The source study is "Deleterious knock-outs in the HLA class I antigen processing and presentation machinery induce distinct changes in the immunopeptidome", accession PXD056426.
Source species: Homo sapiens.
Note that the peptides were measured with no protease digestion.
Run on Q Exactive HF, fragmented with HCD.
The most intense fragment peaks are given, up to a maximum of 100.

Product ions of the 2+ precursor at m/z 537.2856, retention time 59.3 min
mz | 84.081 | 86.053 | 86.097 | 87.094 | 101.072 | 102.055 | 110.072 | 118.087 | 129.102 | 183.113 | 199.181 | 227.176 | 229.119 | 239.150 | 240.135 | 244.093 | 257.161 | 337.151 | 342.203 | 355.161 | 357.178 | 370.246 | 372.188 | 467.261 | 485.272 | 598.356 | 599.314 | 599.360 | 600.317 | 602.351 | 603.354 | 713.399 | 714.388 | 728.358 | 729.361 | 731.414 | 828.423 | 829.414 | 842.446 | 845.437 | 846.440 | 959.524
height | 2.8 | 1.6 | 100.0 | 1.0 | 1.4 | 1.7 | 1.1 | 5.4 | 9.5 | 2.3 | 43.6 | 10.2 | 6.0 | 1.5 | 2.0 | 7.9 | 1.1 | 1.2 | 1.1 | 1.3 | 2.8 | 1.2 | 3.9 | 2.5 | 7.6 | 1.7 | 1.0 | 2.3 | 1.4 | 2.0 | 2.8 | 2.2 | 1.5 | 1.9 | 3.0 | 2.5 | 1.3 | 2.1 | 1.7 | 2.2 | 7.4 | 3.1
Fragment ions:
mz,ion
86.10,imm. L/I
244.09,b2+
229.12,y2-NH3+
959.52,y8+
731.41,y6+
713.40,b6+
102.06,imm. E
714.39,y6-NH3+
600.32,b5+
828.42,b7+
Sequences that fit: {"NEVRTLDNL": "99%"}
Modified residues: none
Formula: C44H76N14O17
Bond coverage: 6 of 8
Residues the ladder does not order: R4-T5, N8-L9